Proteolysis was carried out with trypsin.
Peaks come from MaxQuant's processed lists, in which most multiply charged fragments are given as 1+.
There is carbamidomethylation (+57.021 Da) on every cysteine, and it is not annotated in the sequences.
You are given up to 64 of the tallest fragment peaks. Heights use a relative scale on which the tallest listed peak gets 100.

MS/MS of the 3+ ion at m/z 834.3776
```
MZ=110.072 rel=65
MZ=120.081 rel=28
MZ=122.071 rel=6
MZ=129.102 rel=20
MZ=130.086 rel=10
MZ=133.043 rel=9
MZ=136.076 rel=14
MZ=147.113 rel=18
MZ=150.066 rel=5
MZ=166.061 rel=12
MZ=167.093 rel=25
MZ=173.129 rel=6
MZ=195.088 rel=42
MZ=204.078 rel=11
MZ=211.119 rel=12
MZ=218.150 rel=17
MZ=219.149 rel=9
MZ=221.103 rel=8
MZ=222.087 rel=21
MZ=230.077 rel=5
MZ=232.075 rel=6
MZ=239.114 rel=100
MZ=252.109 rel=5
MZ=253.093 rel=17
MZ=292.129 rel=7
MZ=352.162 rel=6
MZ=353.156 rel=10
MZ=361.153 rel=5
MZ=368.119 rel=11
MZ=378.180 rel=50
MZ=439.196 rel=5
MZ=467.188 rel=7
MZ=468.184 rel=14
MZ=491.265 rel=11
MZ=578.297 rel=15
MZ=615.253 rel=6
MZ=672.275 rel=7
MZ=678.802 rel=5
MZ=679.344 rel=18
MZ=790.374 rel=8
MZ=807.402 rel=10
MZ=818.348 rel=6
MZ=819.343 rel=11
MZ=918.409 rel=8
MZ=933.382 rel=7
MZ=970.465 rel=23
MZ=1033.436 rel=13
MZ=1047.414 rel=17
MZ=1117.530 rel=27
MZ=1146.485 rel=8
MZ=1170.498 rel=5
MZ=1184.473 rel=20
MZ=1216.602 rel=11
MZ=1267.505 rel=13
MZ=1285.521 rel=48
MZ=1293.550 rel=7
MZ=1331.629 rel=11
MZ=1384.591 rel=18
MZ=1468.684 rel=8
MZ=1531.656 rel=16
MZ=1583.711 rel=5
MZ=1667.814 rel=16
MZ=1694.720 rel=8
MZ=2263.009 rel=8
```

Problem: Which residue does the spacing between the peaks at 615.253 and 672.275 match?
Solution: The separation is 57.022, consistent with glycine (G) at residue mass 57.021.

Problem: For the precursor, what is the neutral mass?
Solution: 2500.111 Da, where the mass equals 3 times (m/z − 1.00728).

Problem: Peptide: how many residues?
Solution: Peptide length = 21 residues.

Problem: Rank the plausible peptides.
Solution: THNDFGFVDHDVFYQTSICAK
Estimated probability: 0.99

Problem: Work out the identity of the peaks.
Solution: 110.072 Imm-H; 120.081 Imm-F; 129.102 y1-H2O; 130.086 y1-NH3; 133.043 Imm-C(cam); 136.076 Imm-Y; 147.113 y1; 204.078 int(CA-CO); 211.119 a2; 218.150 y2; 221.103 b2-H2O; 230.077 int(ND); 232.075 int(CA); 239.114 b2; 252.109 int(HN); 253.093 int(DH); 292.129 int(YQ); 352.162 int(FGF); 353.156 b3; 361.153 y3-NH3; 368.119 int(DHD); 378.180 y3; 439.196 int(FYQ); 467.188 int(VDHD); 468.184 b4; 491.265 y4; 578.297 y5; 615.253 b5; 672.275 b6; 679.344 y6; 790.374 y7-NH3; 807.402 y7; 819.343 b7; 918.409 b8; 970.465 y8; 1033.436 b9; 1117.530 y9; 1170.498 b10; 1216.602 y10; 1267.505 b11-H2O; 1285.521 b11; 1331.629 y11; 1384.591 b12; 1468.684 y12; 1531.656 b13; 1583.711 y13; 1694.720 b14; 2263.009 y19

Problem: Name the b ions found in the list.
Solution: b2, b3, b4, b5, b6, b7, b8, b9, b10, b11, b12, b13 and b14.